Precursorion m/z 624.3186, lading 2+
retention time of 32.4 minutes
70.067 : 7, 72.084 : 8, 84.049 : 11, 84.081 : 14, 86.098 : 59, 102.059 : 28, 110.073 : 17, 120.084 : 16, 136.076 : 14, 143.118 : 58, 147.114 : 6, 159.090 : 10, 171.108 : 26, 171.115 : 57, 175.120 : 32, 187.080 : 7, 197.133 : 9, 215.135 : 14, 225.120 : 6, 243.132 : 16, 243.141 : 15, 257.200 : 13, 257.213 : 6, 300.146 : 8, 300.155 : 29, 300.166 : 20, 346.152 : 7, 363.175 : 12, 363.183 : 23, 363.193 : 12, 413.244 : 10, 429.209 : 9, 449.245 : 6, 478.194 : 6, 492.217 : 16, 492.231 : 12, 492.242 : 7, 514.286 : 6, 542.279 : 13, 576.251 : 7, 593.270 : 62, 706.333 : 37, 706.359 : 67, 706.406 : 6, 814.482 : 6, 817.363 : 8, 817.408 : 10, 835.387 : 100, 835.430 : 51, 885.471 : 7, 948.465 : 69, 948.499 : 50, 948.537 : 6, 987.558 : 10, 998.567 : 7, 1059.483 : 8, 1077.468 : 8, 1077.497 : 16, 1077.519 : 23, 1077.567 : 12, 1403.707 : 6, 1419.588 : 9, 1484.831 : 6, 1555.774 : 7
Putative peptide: GLELELTEGMR [very high, 99%]
Molecular formula: C52H90N14O19S
Calculated monoisotopic mass: 1246.6227 Da
Cleavages seen: 8 of 10
Protein: Chaperonin GroEL (groL, A0A423V5M7)
Residues: 182-192
Organism: Streptomyces globisporus
Specificity: one end was not made by the enzyme
Stretches of unproven order: G1-L2, G9-M10
Identified fragments: 86.098 = immonium L/I; 143.118 = a2; 171.115 = b2; 175.120 = y1; 243.132 = LE internal; 300.155 = b3; 346.152 = y3-NH3; 363.183 = y3; 413.244 = b4; 492.217 = y4; 514.286 = a5; 542.279 = b5; 576.251 = y5-NH3; 593.270 = y5; 706.359 = y6; 835.387 = y7; 885.471 = b8; 948.465 = y8; 1077.519 = y9

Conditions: Source organism: Streptomyces globisporus. Experimental condition: material: mycelium; setting: rhizosphere isolate of wild medicinal plants; medium: ISP-4 broth; time: 3 days growth; extract: intracellular proteins, tryptic digest. The peptides come from proteins digested with trypsin. Acquisition was done on TripleTOF 5600.